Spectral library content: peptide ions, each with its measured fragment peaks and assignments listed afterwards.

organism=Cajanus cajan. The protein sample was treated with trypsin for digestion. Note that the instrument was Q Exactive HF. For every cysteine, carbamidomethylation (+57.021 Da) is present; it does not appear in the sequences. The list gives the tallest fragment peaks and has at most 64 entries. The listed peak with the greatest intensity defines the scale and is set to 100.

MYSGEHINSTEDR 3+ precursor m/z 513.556
(136.08, 42%) "imm Y",(147.11, 5%),(148.08, 7%),
(175.12, 54%) "y1",(178.13, 4%),(209.10, 5%),
(222.09, 36%),(223.16, 19%) "int. HI-CO",(223.58, 8%),
(223.59, 35%),(244.17, 4%),(249.10, 5%),
(251.15, 6%) "int. HI",(267.12, 54%) "a2",(273.12, 4%) "y2-NH3",
(290.15, 18%) "y2",(302.58, 12%),(324.13, 15%) "int. GEH",
(341.15, 4%),(342.14, 13%),(343.14, 21%),
(383.17, 15%),(393.15, 5%),(411.16, 33%) "int. SGEH",
(413.18, 4%),(414.18, 22%),(419.19, 6%) "y3",
(486.23, 30%) "y8²⁺",(496.25, 6%),(524.24, 8%),
(574.23, 7%),(579.26, 4%) "y10²⁺",(607.27, 27%) "y5",
(614.27, 4%) "y11-NH3²⁺",(622.78, 27%) "y11²⁺",(687.31, 4%),
(703.30, 5%) "y6-H2O",(704.28, 21%) "y6-NH3",(721.31, 100%) "y6",
(732.28, 4%),(834.40, 67%) "y7",(971.45, 18%) "y8"
Match probability: 99%